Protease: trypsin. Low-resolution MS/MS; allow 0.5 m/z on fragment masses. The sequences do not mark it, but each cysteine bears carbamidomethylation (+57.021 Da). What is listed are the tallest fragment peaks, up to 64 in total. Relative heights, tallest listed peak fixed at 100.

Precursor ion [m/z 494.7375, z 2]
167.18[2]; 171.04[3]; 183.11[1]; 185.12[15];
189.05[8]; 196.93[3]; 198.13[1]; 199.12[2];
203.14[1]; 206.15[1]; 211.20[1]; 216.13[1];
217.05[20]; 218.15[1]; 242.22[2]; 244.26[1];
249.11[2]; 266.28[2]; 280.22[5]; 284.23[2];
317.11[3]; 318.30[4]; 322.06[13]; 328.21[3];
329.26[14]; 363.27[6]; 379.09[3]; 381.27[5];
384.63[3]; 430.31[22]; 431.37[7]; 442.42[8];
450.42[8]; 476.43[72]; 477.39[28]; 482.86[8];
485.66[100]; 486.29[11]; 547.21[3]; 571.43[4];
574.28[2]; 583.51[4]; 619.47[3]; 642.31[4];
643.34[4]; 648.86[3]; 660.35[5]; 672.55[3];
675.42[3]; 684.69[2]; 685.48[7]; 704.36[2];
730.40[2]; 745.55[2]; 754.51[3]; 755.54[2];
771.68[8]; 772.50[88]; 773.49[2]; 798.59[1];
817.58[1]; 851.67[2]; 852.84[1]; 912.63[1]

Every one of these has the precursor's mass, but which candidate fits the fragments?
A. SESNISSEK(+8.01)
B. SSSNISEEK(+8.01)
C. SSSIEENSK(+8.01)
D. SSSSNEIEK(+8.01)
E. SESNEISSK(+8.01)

It is E, SESNEISSK(+8.01). Counting the matched b and y ions gives 5 for A, 1 for B, 2 for C, 1 for D and 9 for E.

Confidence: 99%
Marked peaks: [(217.05, "b2"), (242.22, "y2"), (329.26, "y3"), (442.42, "y4"), (485.66, "p-18^2+"), (547.21, "b5"), (571.43, "y5"), (642.31, "b6-18"), (643.34, "b6-17"), (660.35, "b6"), (685.48, "y6"), (730.40, "b7-17"), (754.51, "y7-18"), (772.50, "y7"), (773.49, "y7 M+1")]